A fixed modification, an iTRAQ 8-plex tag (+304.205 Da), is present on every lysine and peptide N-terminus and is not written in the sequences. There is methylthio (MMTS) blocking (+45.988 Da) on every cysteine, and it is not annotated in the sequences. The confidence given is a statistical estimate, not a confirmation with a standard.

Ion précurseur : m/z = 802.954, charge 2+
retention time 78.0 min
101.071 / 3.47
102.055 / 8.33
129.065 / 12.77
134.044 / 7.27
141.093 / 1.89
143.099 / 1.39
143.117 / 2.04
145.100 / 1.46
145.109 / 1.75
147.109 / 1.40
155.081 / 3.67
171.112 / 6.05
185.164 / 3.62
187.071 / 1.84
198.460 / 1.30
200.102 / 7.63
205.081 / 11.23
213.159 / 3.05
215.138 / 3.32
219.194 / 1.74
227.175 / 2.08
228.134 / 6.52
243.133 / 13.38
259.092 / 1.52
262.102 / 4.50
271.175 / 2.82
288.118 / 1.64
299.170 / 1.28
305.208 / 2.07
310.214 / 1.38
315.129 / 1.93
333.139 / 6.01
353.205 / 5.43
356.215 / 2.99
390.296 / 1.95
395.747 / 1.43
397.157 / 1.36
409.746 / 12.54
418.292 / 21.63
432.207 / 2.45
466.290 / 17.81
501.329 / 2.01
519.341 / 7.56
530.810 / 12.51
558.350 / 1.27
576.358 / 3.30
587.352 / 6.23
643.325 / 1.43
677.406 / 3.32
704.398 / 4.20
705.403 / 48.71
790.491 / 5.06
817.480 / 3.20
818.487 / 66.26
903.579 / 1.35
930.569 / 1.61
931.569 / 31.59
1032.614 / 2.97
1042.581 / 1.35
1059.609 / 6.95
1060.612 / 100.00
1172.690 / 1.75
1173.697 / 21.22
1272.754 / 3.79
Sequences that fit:
- ITGEILEIVAGAD (confidence 99%)
Modified residues: only the fixed ones
Molecular formula: C64[13C]7H121N16[15N]O24
Theoretical neutral mass: 1603.8976 Da
Matched intensity: 82%
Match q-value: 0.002
Observed mass: 1603.893 Da
Specificity: one end was not made by the enzyme
Stretches of unproven order: none
Annotated peaks:
internal AG-CO 101.071
immonium E 102.055
internal AG 129.065
y1 134.044
internal VA-CO 143.117
internal VA 171.112
internal IV-CO 185.164
y2-H2O 187.071
internal AGA 200.102
y2 205.081
internal IV 213.159
internal EI-CO 215.138
internal IL 227.175
internal VAG 228.134
internal EI 243.133
y3 262.102
internal TGE 288.118
internal VAGA 299.170
whole tag 305.208
y4-H2O 315.129
y4 333.139
internal EIL 356.215
a1 390.296
b1 418.292
y5 432.207
b2-H2O 501.329
b2 519.341
b3-H2O 558.350
b3 576.358
a4 677.406
b4 705.403
a5 790.491
b5 818.487
a6 903.579
b6 931.569
a7 1032.614
b7 1060.612
b8 1173.697
b9 1272.754

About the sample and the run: The biological source of the sample is Triticum aestivum. Recorded for this sample: strain: near-isogenic line pair qDSI.4B.1-8; material: flag leaf; time: 7 days after anthesis; fraction: 8. The protease used was trypsin. Analysis was carried out on Q Exactive HF.